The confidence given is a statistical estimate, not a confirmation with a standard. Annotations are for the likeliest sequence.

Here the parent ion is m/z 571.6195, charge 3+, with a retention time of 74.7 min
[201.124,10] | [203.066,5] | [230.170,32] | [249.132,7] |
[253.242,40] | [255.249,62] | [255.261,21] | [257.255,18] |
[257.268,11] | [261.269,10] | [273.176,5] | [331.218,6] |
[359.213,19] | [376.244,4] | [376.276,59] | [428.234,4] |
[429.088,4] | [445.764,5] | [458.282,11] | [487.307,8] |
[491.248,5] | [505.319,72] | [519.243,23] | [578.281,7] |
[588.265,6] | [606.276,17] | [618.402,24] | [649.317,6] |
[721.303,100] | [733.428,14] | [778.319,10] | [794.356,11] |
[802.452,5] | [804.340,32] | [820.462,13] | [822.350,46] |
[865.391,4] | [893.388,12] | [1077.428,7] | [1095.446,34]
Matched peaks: y1 +K(tmt) (376.276) | y2 +E (505.319) | y3 +L (618.402) | y4 +D (733.428) | y5 +S (820.462) | b1 +(tmt)-E (359.213) | b2 +C(cam) (519.243) | b3 +S (606.276) | b4 +D (721.303) | b5 +T (822.350) | b6 +A (893.388) | b8 +SD (1095.446) | y2-18 (487.307) | y5-18 (802.452) | b3-18 (588.265) | b5-18 (804.340) | b8-18 (1077.428) | a1 (331.218) | a2 (491.248) | a3 (578.281) | a5 (794.356) | a6 (865.391) | int. SD (203.066) | tag ion (230.170)
Call: (tmt)-EC(cam)SDTASDLEK(tmt) - 99%
Modifications: a TMT 6/10/11-plex tag on the N-terminus, carbamidomethylation on C2 and a TMT 6/10/11-plex tag on K11
Molecular formula: C64[13C]8H119N15[15N]2O28S
Monoisotopic mass: 1711.8340 Da
Precursor error: +1.5 ppm
Share of listed intensity explained: 71%
Backbone bonds with an ion: 10 of 10
Species: Cyprinodon variegatus
Stretches of unproven order: none

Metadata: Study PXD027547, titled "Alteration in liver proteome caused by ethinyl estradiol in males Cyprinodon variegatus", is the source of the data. Source organism: Cyprinodon variegatus. The sample: run type: fraction series; material: liver; sex: male; TMT mix: 5 ethinyl estradiol 100 ng/L pools and 5 solvent control (DMSO) pools; time: 7 days exposure. Proteins were subjected to digestion with trypsin. Measured on LTQ Orbitrap Elite.